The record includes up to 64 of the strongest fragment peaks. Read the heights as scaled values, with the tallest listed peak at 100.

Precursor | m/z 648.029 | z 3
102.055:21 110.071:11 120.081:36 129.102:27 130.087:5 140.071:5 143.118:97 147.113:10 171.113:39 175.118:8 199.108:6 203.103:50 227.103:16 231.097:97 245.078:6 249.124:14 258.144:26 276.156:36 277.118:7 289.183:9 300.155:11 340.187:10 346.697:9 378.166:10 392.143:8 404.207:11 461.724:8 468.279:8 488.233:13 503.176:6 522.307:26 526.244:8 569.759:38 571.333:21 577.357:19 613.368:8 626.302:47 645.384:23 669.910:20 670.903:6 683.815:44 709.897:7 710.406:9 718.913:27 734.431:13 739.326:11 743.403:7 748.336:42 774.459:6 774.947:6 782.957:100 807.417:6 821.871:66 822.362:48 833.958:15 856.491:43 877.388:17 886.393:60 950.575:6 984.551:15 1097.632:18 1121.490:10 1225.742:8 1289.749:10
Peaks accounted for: 147.113 is y1 +K; 276.156 is y2 +E; 488.233 is y4 +PD; 743.403 is y6 +RV; 856.491 is y7 +L; 984.551 is y8 +Q; 1097.632 is y9 +I; 613.368 is y10^2+ +K; 669.910 is y11^2+ +L; 734.431 is y12^2+ +E; 782.957 is y13^2+ +P; 522.307 is y13^3+; 571.333 is y14^3+ +F; 231.097 is b2 +TE; 378.166 is b3 +F; 833.958 is b14^2+; 129.102 is y1-H2O; 130.087 is y1-NH3; 258.144 is y2-H2O; 718.913 is b12-H2O^2+; 203.103 is a2; 340.187 is int. PEL; 468.279 is int. PELK; 102.055 is imm E; 120.081 is imm F
Rank 1: TEFPELKIQLRVPDEK [99%]
Modifications: none; Chemical formula: C88H144N22O27; Share of listed intensity explained: 46%; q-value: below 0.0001; Species: Akkermansia muciniphila; Observed mass: 1941.065 Da; Order taken from the database: T1-E2, R11-V12, P13-D14

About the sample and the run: The sample was taken from Akkermansia muciniphila ATCC BAA-835. Conditions of this sample: strain: MucT (ATCC BAA-835); material: cells; medium: basal medium; treatment: vehicle control; time: 21 h. Digested with trypsin. MS/MS on Orbitrap Exploris 480, fragmentation by HCD.